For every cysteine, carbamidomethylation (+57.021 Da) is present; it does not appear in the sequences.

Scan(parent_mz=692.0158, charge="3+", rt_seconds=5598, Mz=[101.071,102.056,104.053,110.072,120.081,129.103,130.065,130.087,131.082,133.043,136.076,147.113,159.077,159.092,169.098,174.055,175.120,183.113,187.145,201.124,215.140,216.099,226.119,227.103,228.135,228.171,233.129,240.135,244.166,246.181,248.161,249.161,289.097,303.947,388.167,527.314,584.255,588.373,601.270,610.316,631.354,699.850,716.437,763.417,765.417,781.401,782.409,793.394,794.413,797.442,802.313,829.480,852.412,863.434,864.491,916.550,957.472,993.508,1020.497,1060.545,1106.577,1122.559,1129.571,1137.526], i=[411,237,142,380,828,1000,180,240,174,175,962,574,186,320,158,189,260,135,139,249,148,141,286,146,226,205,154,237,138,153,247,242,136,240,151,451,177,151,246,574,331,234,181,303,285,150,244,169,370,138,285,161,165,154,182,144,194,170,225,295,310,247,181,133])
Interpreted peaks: 147.113 [y1] | 248.161 [y2] | 588.373 [y5] | 716.437 [y6] | 916.550 [y8] | 781.401 [y13²⁺] | 584.255 [b5] | 802.313 [b6] | 129.103 [y1-H2O] | 130.087 [y1-NH3] | 101.071 [imm Q] | 102.056 [imm E] | 104.053 [imm M] | 110.072 [imm H] | 159.092 [imm W]
Peptide call: HDM[+15.9949]LAW[+31.9898]INESLQLNLTK, probability 90%
Chemical formula: C90H144N24O30S; Calculated mass: 2073.0201 Da; Share of listed intensity explained: 28%; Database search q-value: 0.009; Species: Mus musculus; Precursor neutral mass: 2073.026 Da; Order not shown by the fragments: H1-L4, I7-E9, S10-L11, L13-L15

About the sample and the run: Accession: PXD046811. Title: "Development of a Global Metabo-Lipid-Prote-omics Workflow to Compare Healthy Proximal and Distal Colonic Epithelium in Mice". Sample origin: Mus musculus. Sample details: genotype: wild type; health: healthy. Peptides were produced with trypsin as the protease. Acquired on Q Exactive HF-X with HCD.